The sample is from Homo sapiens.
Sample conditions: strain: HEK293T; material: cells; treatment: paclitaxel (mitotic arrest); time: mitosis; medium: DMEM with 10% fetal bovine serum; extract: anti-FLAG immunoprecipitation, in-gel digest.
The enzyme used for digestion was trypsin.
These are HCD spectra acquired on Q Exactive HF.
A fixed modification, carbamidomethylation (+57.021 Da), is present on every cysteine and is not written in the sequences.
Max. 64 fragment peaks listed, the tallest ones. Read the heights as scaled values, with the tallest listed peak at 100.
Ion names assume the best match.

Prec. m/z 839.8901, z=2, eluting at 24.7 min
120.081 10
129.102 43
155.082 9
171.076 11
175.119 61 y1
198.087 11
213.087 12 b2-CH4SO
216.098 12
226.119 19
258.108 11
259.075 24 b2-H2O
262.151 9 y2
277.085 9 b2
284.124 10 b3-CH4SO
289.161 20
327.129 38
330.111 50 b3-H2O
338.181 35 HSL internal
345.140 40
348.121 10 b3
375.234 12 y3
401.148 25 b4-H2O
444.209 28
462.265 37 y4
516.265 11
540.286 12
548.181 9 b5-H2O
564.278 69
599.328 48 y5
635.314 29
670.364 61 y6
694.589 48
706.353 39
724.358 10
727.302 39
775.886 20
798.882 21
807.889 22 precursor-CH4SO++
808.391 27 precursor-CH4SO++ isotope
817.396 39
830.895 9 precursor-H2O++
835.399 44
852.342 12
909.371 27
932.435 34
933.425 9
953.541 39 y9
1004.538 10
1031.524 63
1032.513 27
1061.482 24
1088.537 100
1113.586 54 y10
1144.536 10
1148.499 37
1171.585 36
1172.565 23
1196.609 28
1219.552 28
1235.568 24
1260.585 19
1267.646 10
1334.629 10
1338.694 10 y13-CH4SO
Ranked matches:
1) EM(+15.99)AAM(+15.99)CLGLAHSLSR - almost certain, 99%
Mods: oxidation on M2 and oxidation on M5 | Mass error: +1.2 ppm | Explained intensity: 33% | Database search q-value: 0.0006 | From protein: Nucleolar protein 58 (NOP58, Q9Y2X3) | Location: 134-148 | Precursor neutral mass: 1677.766 Da | Residues the ladder does not order: E1-M2, A4-M5, L7-L9